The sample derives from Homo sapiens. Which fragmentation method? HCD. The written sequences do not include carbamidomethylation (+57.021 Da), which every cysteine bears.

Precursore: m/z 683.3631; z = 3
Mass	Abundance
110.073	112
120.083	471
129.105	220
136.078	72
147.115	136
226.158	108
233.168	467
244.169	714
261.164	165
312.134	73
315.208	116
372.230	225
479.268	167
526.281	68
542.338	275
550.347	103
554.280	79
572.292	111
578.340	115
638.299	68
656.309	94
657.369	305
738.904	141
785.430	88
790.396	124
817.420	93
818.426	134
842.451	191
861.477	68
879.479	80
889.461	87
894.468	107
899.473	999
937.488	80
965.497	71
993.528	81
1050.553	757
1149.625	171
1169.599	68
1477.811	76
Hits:
#1 LFSSHPPLGGGVGGQDGLGAPK (confidence 99%)
Modified residues: none | Theoretical neutral mass: 2047.0487 Da | Precursor mass error: +9.2 ppm | Bonds covered: 14 of 21 | Source protein: Kelch-like protein 14 (KLHL14, Q9P2G3) | Protein's organism: Homo sapiens | Measured neutral mass: 2047.067 Da | Order not fixed by the main ion series: L1-F2, S3-H5, P6-L8, G17-L18
Peak identities: {"imm H": 110.073, "imm F": 120.083, "y1-H2O": 129.105, "y1": 147.115, "y2-H2O": 226.158, "a2": 233.168, "y2": 244.169, "b2": 261.164, "internal-SSH": 312.134, "y3": 315.208, "y4": 372.230, "internal-PPLGGG": 479.268, "y6": 542.338, "b5-H2O": 554.280, "b5": 572.292, "y7": 657.369, "y17²⁺": 738.904, "y8": 785.430, "y9": 842.451, "b8-H2O": 861.477, "b8": 879.479, "y20²⁺": 894.468, "y10": 899.473, "b10": 993.528, "b11": 1050.553, "b12": 1149.625}